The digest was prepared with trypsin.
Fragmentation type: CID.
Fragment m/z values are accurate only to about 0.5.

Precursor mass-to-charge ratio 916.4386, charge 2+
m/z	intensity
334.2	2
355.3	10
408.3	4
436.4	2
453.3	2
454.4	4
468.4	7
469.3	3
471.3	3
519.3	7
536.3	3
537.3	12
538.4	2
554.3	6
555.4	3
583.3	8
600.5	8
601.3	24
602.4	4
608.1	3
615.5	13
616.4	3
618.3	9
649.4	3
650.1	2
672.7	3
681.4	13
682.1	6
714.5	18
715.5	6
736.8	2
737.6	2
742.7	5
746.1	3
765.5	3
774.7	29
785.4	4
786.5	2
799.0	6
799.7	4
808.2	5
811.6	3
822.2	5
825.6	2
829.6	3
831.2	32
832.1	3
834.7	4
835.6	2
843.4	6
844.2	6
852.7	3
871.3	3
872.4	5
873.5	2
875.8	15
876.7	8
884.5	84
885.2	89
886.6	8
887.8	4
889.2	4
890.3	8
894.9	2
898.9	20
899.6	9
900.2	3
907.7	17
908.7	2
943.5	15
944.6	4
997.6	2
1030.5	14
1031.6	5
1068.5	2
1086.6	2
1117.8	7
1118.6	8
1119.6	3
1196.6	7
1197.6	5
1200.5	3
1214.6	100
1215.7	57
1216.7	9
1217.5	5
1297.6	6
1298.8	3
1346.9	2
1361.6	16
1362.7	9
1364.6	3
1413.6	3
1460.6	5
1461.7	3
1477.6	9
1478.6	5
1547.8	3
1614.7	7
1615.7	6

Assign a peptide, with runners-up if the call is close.
GNLGEM[Oxidation]PSSGGDVFIHAK (99%)

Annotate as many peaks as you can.
y(3) 355.3
y(4) 468.4
y(5) 615.5
y(6) 714.5
y(7) 829.6
y(8) 886.6
y(9) 943.5
y(10) 1030.5
y(12) 1214.6
y(13) 1361.6
y(13)++ 681.4
y(15) 1547.8
y(15)++ 774.7
y(16)++ 831.2
b(5) 471.3
b(6) 618.3
b(12) 1118.6
b(14) 1364.6
b(15) 1477.6
b(16) 1614.7
y(7)-H2O 811.6
y(12)-H2O 1196.6
b(5)-H2O 453.3
b(6)-NH3 601.3
b(8)-NH3 785.4
b(9)-NH3 872.4
b(13)-NH3 1200.5
b(15)-NH3 1460.6
prec-H2O++ 907.7
y(4) isotope 469.3
b(6)-NH3 isotope 602.4
y(5) isotope 616.4
b(8)-NH3 isotope 786.5
b(9)-NH3 isotope 873.5
y(8) isotope 887.8
y(9) isotope 944.6
y(10) isotope 1031.6
b(12) isotope 1119.6
y(12) isotope 1215.7
y(13) isotope 1362.7
b(15)-NH3 isotope 1461.7
b(15) isotope 1478.6
b(16) isotope 1615.7

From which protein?
Deferrochelatase/peroxidase YfeX (A0A8W8IQC9), residues 155 to 172 (shared; other genes: 7).